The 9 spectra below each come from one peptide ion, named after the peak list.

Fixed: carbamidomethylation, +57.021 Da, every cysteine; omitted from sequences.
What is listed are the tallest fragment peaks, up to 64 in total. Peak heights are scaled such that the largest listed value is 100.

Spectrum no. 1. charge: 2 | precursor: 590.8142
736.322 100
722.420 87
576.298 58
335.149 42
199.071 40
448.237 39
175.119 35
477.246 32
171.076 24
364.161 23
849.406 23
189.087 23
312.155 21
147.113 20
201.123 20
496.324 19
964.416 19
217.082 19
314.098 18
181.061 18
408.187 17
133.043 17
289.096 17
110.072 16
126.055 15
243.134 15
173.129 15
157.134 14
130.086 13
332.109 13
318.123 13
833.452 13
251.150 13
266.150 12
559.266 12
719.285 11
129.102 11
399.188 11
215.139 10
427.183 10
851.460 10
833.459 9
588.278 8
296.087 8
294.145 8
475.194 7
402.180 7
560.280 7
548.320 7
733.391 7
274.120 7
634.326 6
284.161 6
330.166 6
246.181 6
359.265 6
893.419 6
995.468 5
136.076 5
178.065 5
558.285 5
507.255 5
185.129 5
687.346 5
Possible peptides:
1. ESLEPEHLVK (99%)
Theoretical neutral mass: 1179.6136 Da
Fragment assignments: {"imm H": 110.072, "y1-H2O": 129.102, "y1-NH3": 130.086, "y1": 147.113, "a2": 189.087, "b2-H2O": 199.071, "b2": 217.082, "y2": 246.181, "b3-H2O": 312.155, "b3": 330.166, "y3": 359.265, "int(PEH)": 364.161, "int(PEHL)": 477.246, "y4": 496.324, "y6": 722.420, "y7-H2O": 833.452, "y7": 851.460}

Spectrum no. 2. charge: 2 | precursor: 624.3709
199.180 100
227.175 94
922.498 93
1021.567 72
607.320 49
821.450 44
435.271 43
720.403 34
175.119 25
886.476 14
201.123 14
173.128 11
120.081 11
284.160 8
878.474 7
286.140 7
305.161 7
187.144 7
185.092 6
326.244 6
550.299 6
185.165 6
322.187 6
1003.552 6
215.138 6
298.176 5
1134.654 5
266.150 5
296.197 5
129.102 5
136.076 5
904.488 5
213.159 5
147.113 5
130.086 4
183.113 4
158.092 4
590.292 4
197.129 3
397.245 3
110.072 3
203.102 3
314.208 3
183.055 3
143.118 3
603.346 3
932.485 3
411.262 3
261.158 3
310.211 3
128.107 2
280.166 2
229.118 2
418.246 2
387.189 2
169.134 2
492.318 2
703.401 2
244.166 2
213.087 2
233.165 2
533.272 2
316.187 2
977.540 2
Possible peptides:
1. LLVTTIGDLFR (99%)
Theoretical neutral mass: 1246.7285 Da
Fragment assignments: {"imm F": 120.081, "y1-NH3": 158.092, "int(VT-CO)": 173.128, "y1": 175.119, "int(VT-H2O)": 183.113, "int(TT-H2O)": 185.092, "int(LV-CO)": 185.165, "int(TI-CO)": 187.144, "int(TI-H2O)": 197.129, "a2": 199.180, "int(VT)": 201.123, "int(TT)": 203.102, "int(LV)": 213.159, "int(TI)": 215.138, "b2": 227.175, "int(DL)": 229.118, "int(LF-CO)": 233.165, "int(LF)": 261.158, "int(IGD)": 286.140, "int(LVT-H2O)": 296.197, "int(TTI-H2O)": 298.176, "y2-NH3": 305.161, "int(LVT)": 314.208, "int(TTI)": 316.187, "y2": 322.187, "b3": 326.244, "int(TIGD)": 387.189, "y3-NH3": 418.246, "y3": 435.271, "y4-NH3": 533.272, "y4": 550.299, "y5-NH3": 590.292, "y5": 607.320, "y6": 720.403, "y7": 821.450, "y8-H2O": 904.488, "y8": 922.498, "y9-H2O": 1003.552, "y9": 1021.567, "y10": 1134.654}

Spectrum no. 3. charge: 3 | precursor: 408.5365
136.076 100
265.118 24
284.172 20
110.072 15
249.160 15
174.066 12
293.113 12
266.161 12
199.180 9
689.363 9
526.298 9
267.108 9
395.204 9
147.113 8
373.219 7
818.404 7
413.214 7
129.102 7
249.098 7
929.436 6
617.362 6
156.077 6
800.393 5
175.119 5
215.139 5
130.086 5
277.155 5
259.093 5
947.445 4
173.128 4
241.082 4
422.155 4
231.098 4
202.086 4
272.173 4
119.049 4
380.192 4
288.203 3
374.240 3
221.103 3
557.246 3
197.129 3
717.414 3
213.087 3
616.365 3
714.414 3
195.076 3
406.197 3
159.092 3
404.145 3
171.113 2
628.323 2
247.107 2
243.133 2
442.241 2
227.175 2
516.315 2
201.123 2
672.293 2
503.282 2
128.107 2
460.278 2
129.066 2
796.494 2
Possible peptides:
1. LYEEYLEHK (99%)
Theoretical neutral mass: 1222.5870 Da
Fragment assignments: {"imm H": 110.072, "y1-H2O": 129.102, "y1-NH3": 130.086, "imm Y": 136.076, "y1": 147.113, "int(LE-CO)": 215.139, "int(EE-CO)": 231.098, "int(EE-H2O)": 241.082, "int(LE)": 243.133, "int(EH-H2O)": 249.098, "a2": 249.160, "int(EE)": 259.093, "int(YE-CO)": 265.118, "y2-H2O": 266.161, "int(EH)": 267.108, "b2": 277.155, "y2": 284.172, "int(YE)": 293.113, "int(LEH)": 380.192, "y3-H2O": 395.204, "int(YEE-H2O)": 404.145, "b3": 406.197, "y3": 413.214, "int(YEE)": 422.155, "y4": 526.298, "y5": 689.363, "y6-H2O": 800.393, "y6": 818.404, "y7-H2O": 929.436, "y7": 947.445}

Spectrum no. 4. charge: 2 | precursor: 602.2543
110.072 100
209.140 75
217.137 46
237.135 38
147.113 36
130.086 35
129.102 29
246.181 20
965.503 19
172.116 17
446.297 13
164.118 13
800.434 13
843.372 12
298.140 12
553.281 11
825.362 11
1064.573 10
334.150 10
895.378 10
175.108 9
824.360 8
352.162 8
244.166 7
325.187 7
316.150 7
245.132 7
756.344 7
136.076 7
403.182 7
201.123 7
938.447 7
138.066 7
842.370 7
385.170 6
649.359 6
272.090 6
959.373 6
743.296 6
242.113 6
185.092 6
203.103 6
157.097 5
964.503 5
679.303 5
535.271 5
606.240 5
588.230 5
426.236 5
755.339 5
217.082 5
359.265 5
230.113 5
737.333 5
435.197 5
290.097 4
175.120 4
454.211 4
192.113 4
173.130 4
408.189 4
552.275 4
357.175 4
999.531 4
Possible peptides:
1. MLSEGYDM(ox)NK (90%)
Theoretical neutral mass: 1202.4948 Da | Source protein: SAP30-binding protein (LOC118265914, A0A2H1W3S1) | Organism: Spodoptera frugiperda
Fragment assignments: {"y1-H2O": 129.102, "y1-NH3": 130.086, "imm Y": 136.076, "y1": 147.113, "a2": 217.137, "b2": 245.132, "y3": 408.189, "y6-CH4SO": 679.303, "y6": 743.296, "y8-CH4SO": 895.378, "y8": 959.373}

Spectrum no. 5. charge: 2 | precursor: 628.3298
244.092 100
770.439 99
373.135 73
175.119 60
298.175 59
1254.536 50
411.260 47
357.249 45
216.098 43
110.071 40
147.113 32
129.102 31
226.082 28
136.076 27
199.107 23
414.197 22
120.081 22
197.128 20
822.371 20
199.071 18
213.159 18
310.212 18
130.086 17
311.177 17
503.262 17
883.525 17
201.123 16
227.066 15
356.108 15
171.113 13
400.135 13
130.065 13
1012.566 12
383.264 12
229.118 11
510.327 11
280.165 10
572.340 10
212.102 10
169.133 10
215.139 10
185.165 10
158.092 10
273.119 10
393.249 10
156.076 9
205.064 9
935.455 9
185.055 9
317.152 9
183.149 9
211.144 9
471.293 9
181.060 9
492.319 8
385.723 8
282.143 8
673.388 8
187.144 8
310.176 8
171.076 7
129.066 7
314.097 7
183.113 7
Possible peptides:
1. NEELPTTNPLK (99%)
Theoretical neutral mass: 1254.6456 Da
Fragment assignments: {"y1-H2O": 129.102, "y1-NH3": 130.086, "y1": 147.113, "a2": 216.098, "b2-H2O": 226.082, "b2-NH3": 227.066, "b2": 244.092, "b3-NH3": 356.108, "y3": 357.249, "b3": 373.135, "y7^2": 385.723, "int(PTTN)": 414.197, "y4": 471.293, "y5": 572.340, "y6": 673.388, "y7": 770.439, "y8": 883.525, "y9": 1012.566}

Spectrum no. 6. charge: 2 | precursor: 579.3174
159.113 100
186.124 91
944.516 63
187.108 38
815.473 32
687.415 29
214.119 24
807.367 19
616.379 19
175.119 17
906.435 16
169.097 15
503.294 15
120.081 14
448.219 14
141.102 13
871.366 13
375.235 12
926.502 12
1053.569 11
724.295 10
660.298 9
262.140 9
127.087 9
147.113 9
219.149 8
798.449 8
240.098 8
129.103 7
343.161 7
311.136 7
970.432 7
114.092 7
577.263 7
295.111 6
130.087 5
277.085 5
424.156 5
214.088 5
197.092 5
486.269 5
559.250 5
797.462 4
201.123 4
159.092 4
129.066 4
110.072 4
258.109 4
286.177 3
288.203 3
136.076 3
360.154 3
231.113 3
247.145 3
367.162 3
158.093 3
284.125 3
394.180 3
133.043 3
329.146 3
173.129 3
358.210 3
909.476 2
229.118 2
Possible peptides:
1. NVEQALQSLR (99%)
Theoretical neutral mass: 1156.6200 Da | Source protein: SFRICE_000871 (LOC118272874, A0A2H1VNY5) | Organism: Spodoptera frugiperda
Fragment assignments: {"y1-NH3": 158.093, "int(SL-CO)": 173.129, "y1": 175.119, "a2": 186.124, "b2-NH3": 197.092, "int(SL)": 201.123, "b2": 214.119, "int(VE)": 229.118, "int(EQ-H2O)": 240.098, "int(EQ)": 258.109, "y2": 288.203, "int(EQA-H2O)": 311.136, "int(EQA)": 329.146, "b3": 343.161, "y3-NH3": 358.210, "y3": 375.235, "y4-NH3": 486.269, "y4": 503.294, "y5": 616.379, "y6": 687.415, "y7-H2O": 797.462, "y7-NH3": 798.449, "y7": 815.473, "y8-H2O": 926.502, "y8": 944.516}

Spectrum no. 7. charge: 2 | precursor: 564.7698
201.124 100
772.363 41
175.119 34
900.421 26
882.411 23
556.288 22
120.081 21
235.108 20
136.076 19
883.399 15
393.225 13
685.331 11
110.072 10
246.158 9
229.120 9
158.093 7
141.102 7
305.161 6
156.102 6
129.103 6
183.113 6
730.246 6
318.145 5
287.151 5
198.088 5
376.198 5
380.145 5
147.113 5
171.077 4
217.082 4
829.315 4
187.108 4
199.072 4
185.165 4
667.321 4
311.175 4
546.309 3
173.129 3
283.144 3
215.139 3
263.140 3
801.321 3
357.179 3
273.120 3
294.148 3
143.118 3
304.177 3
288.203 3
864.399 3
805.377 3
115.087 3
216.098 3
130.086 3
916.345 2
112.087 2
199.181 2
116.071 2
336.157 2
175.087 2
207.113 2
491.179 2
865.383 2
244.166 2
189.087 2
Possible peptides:
1. DIQSEYFAR (99%)
Theoretical neutral mass: 1127.5247 Da
Fragment assignments: {"imm R-NH3": 112.087, "imm F": 120.081, "imm Y": 136.076, "y1-NH3": 158.093, "y1": 175.119, "int(SE-CO)": 189.087, "int(QS-H2O)": 198.088, "int(SE-H2O)": 199.072, "a2": 201.124, "int(QS)": 216.098, "int(SE)": 217.082, "b2": 229.120, "y2": 246.158, "b3": 357.179, "y3-NH3": 376.198, "int(SEY)": 380.145, "y3": 393.225, "y4": 556.288, "y5-H2O": 667.321, "y5": 685.331, "y6": 772.363, "y7-H2O": 882.411, "y7": 900.421}

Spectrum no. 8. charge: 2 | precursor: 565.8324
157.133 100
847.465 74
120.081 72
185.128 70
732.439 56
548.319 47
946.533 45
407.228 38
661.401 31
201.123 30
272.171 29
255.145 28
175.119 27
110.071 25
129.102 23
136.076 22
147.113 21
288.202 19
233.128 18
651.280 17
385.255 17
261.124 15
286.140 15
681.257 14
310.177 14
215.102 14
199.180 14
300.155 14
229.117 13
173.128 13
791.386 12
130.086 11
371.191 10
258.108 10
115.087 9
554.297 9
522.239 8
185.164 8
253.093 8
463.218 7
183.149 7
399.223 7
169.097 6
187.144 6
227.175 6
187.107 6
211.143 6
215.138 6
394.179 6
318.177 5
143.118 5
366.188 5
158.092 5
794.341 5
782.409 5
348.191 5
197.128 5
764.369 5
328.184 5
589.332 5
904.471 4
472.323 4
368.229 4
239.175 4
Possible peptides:
1. ALVDALYLPR (99%)
Theoretical neutral mass: 1129.6495 Da
Fragment assignments: {"imm Y": 136.076, "a2": 157.133, "y1-NH3": 158.092, "y1": 175.119, "int(LP-CO)": 183.149, "b2": 185.128, "int(VD-CO)": 187.107, "int(LP)": 211.143, "int(VD)": 215.102, "y2-NH3": 255.145, "y2": 272.171, "int(VDA)": 286.140, "int(DAL)": 300.155, "int(LVD)": 328.184, "int(ALY)": 348.191, "y3-NH3": 368.229, "y3": 385.255, "b4": 399.223, "int(DALY)": 463.218, "y4": 548.319, "y5": 661.401, "y6": 732.439, "y7": 847.465, "y8": 946.533}

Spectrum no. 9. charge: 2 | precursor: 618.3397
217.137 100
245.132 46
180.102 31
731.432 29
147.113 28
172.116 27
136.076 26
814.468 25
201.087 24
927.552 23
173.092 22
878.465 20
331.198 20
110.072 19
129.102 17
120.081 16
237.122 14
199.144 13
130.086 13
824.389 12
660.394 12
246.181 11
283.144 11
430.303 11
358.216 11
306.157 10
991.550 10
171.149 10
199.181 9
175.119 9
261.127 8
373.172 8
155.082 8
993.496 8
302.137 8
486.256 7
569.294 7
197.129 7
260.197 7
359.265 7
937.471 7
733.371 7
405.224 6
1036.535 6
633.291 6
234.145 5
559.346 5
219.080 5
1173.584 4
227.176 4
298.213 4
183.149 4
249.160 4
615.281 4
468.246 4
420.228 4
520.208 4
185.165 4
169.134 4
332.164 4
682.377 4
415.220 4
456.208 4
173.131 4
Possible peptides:
1. MLLM(ox)ATEALVK (99%)
Theoretical neutral mass: 1234.6665 Da
Fragment assignments: {"y1-H2O": 129.102, "y1-NH3": 130.086, "y1": 147.113, "a2": 217.137, "b2": 245.132, "y2": 246.181, "int(ATE)": 302.137, "int(LM(ox)A)": 332.164, "b3": 358.216, "y3": 359.265, "int(ATEA)": 373.172, "int(TEAL)": 415.220, "y4": 430.303, "y5": 559.346, "y6": 660.394, "y7": 731.432, "y8-CH4SO": 814.468, "y8": 878.465, "y9-CH4SO": 927.552, "y9": 991.550}

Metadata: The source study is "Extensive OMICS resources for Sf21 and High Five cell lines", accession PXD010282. The study covers Spodoptera frugiperda and Trichoplusia ni. The peptides result from digestion with trypsin. Processing: isotope clusters collapsed and converted to charge 1; other peaks left as measured.